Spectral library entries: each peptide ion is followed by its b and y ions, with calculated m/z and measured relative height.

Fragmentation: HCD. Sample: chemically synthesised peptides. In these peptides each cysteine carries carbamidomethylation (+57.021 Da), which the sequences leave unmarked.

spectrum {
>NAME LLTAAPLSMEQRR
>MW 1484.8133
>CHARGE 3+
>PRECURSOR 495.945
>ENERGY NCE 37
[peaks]
175.1190=0.180 y1
227.1754=0.150 b2
230.1430=0.030 y3^2
328.2231=0.020 b3
403.7005=0.040 y6^2
459.2786=0.080 y3
460.2426=0.040 y7^2
508.7689=0.700 y8^2
544.2875=0.330 y9^2
579.8060=0.290 y10^2
630.3299=1.000 y11^2
686.8719=0.150 y12^2
719.3617=0.020 y5
806.3937=0.060 y6
919.4778=0.030 y7
1016.5306=0.090 y8
}

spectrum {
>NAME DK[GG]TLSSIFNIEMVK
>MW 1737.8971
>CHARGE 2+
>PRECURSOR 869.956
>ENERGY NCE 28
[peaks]
147.1128=0.140 y1
358.1721=0.500 b2
377.2217=0.160 y3
459.2198=0.520 b3
506.2643=0.300 y4
572.3038=0.270 b4
733.3913=0.150 y6
812.4424=0.240 y13^2
880.4597=0.400 y7
993.5438=0.180 y8
1080.5758=0.490 y9
1167.6078=0.980 y10
1280.6919=0.730 y11
1381.7396=1.000 y12
}

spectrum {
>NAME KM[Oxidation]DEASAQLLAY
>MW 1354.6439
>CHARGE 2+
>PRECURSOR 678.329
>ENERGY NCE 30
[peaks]
182.0812=0.300 y1
253.1183=0.290 y2
366.2024=0.040 y3
375.1603=0.070 b7^2
439.1896=0.390 b8^2
495.7317=0.430 b9^2
520.2072=0.020 b4
552.2737=0.110 b10^2
587.7922=0.030 b11^2
591.2443=0.080 b5
678.3821=1.000 y6
749.3134=0.100 b7
877.3720=0.650 b8
990.4561=0.560 b9
1103.5402=0.130 b10
1174.5773=0.030 b11
}

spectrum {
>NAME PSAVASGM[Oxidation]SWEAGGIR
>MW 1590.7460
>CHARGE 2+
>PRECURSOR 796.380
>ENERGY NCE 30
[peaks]
175.1190=0.130 y1
185.0921=0.240 b2
256.1292=0.860 b3
345.2245=0.030 y3
355.1976=0.580 b4
402.2459=0.110 y4
426.2347=0.280 b5
473.2831=0.260 y5
513.2667=0.090 b6
602.3256=0.180 y6
619.2852=0.050 y12^2
668.8193=0.060 y13^2
704.3379=0.060 y14^2
717.3236=0.050 b8
788.4050=0.160 y7
804.3557=0.020 b9
875.4370=0.250 y8
1022.4724=0.120 y9
1079.4939=0.460 y10
1119.4775=0.020 b11
1166.5259=0.850 y11
1190.5146=0.020 b12
1237.5630=1.000 y12
1336.6315=0.190 y13
1407.6686=0.110 y14
1494.7006=0.050 y15
}

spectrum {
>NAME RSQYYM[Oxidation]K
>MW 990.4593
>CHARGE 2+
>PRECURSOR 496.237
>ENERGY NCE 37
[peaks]
147.1128=0.337 y1
244.1404=0.035 b2
294.1482=0.128 y2
372.1990=0.430 b3
457.2115=0.012 y3
535.2623=1.000 b4
698.3256=0.686 b5
845.3610=0.047 b6
}

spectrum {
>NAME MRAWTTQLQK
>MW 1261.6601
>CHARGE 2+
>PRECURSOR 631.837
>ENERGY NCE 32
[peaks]
147.1128=0.631 y1
275.1714=0.263 y2
288.1489=0.158 b2
388.2554=0.211 y3
438.2133=0.158 b7^2
494.7553=0.105 b8^2
516.3140=0.053 y4
545.2653=0.158 b4
617.3617=0.053 y5
646.3130=0.211 b5
718.4094=0.105 y6
747.3607=0.263 b6
875.4193=1.000 b7
975.5258=0.105 y8
988.5033=0.737 b8
1116.5619=0.421 b9
}